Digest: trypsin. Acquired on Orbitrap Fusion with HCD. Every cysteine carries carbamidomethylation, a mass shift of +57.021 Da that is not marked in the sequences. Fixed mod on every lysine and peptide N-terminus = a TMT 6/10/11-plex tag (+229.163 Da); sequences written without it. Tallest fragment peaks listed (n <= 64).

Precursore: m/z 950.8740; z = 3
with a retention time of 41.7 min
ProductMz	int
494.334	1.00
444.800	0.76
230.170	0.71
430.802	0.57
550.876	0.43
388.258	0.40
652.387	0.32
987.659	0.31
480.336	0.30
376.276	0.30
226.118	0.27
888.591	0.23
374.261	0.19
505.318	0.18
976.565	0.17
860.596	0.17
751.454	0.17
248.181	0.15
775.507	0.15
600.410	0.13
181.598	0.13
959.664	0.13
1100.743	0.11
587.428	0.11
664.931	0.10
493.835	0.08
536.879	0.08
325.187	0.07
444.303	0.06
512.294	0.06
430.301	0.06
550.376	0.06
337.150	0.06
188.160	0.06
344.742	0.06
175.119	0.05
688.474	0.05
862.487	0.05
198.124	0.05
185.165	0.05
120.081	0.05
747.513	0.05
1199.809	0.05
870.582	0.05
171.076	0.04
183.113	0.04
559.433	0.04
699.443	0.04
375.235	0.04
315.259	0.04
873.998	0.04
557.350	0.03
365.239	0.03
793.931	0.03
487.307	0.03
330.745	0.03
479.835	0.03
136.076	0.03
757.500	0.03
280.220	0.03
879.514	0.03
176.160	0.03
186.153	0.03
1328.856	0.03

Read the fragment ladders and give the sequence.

Precursor (3+) at m/z 950.8740: neutral mass 2849.600 Da.

y ladder as read from the C-terminus, with water plus a proton (19.018) as the base:
y1 376.276: +357.258 = K(+229.16)
y2 505.318: +129.042 = E
y3 652.387: +147.069 = F
y4 751.454: +99.067 = V
y5 879.514: +128.060 = Q
y6 976.565: +97.051 = P
Gap between the last y ion and the whole peptide (MH+): 1874.04 = an open gap

Reading the b ions from the N-terminus, with a proton (1.007) as the start:
b1 587.428: +586.421 = K(+229.16) with the terminal +229.16
b2 688.474: +101.046 = T
b3 775.507: +87.033 = S
b4 888.591: +113.084 = L/I
b5 987.659: +99.068 = V
b6 1100.743: +113.084 = L/I
b7 1199.809: +99.066 = V
b8 1328.856: +129.047 = E

b 1328.856 plus y 976.565 differs from the neutral mass plus two protons by 546.19 = an open gap

These steps get as far as KTSLVLVE[gap 546.19]PQVFEK, leaving the gaps open. Each L may be isoleucine.

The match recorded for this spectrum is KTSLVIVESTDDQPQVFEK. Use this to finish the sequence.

546.19 = STDDQ (calculated 546.192)
Its calculated mass is 2849.599 Da, and the precursor gives 2849.600.

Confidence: secure
Fragment matches:
| m/z | ion |
|---|---|
| 120.081 | immonium F |
| 198.124 | int(QP-CO) |
| 226.118 | int(QP) |
| 230.170 | intact tag |
| 325.187 | int(PQV) |
| 344.742 | b2++ |
| 376.276 | y1 |
| 388.258 | b3++ |
| 444.800 | b4++ |
| 487.307 | y2-H2O |
| 494.334 | b5++ |
| 505.318 | y2 |
| 550.876 | b6++ |
| 559.433 | a1 |
| 587.428 | b1 |
| 600.410 | b7++ |
| 652.387 | y3 |
| 664.931 | b8++ |
| 688.474 | b2 |
| 699.443 | b9-H2O++ |
| 747.513 | a3 |
| 751.454 | y4 |
| 757.500 | b3-H2O |
| 775.507 | b3 |
| 860.596 | a4 |
| 862.487 | y5-NH3 |
| 870.582 | b4-H2O |
| 873.998 | b12++ |
| 879.514 | y5 |
| 888.591 | b4 |
| 959.664 | a5 |
| 976.565 | y6 |
| 987.659 | b5 |
| 1100.743 | b6 |
| 1199.809 | b7 |
| 1328.856 | b8 |